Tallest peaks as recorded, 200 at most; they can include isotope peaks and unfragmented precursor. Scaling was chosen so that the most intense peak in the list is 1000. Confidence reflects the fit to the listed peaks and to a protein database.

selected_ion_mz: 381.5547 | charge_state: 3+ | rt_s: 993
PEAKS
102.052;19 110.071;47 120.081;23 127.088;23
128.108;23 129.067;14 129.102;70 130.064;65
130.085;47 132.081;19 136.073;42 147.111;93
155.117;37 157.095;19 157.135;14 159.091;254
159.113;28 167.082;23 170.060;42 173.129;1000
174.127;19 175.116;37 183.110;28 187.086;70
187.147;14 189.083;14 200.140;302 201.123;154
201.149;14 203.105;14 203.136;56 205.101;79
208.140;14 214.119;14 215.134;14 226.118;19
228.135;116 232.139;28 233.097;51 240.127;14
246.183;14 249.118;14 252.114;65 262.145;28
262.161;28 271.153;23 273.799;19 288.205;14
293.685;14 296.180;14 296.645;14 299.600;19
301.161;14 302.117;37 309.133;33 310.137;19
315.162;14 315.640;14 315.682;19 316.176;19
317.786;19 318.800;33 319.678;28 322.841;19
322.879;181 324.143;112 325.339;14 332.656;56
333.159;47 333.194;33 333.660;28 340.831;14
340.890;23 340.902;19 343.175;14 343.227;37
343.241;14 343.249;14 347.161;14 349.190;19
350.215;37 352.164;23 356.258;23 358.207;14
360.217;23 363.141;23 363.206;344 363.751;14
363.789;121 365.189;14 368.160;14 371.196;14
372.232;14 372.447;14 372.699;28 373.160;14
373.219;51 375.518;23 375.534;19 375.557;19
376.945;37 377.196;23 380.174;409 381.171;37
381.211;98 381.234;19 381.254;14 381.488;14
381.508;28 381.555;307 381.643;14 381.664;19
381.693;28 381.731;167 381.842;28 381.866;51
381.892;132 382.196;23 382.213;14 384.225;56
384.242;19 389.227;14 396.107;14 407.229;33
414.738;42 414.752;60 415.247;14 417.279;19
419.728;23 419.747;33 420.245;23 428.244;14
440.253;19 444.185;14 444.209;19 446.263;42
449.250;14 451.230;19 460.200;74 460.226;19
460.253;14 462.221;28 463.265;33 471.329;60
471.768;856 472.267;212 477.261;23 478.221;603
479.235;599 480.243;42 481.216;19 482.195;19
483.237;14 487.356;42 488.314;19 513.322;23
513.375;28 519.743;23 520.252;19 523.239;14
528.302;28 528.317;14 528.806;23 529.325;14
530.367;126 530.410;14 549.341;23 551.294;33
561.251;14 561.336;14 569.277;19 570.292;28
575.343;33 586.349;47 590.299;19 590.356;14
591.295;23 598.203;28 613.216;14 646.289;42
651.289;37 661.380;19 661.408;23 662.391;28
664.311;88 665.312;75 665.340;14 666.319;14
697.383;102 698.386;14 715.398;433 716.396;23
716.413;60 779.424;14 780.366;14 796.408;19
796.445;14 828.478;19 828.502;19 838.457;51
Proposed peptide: SINIEDKPVK
Estimated confidence: confident, 99%
Alternatives: none close
Mods: none
Error: +7.0 ppm
Peak labels:
ion	m/z
y1	147.111
y2	246.183
y3	343.241
y4	471.329
y5	586.349
y5++	293.685
y6	715.398
y6++	358.207
y7	828.478
y7++	414.752
y8++	471.768
y9++	528.302
b2	201.123
b3	315.162
b4	428.244
y1-H2O	129.102
y1-NH3	130.085
y6-H2O	697.383
b2-H2O	183.110
a2	173.129
DKPV internal	440.253
y8++ iso1	472.267
y9++ iso1	528.806
y6-H2O iso1	698.386
y6 iso1	716.396

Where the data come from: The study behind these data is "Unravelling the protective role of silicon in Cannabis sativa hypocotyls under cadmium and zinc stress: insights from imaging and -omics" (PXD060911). Source species: Cannabis sativa. Conditions of this sample: material: hypocotyl; treatment: cadmium + silicon. Proteins were subjected to digestion with trypsin. How were the spectra acquired? On TripleTOF 6600, using CID.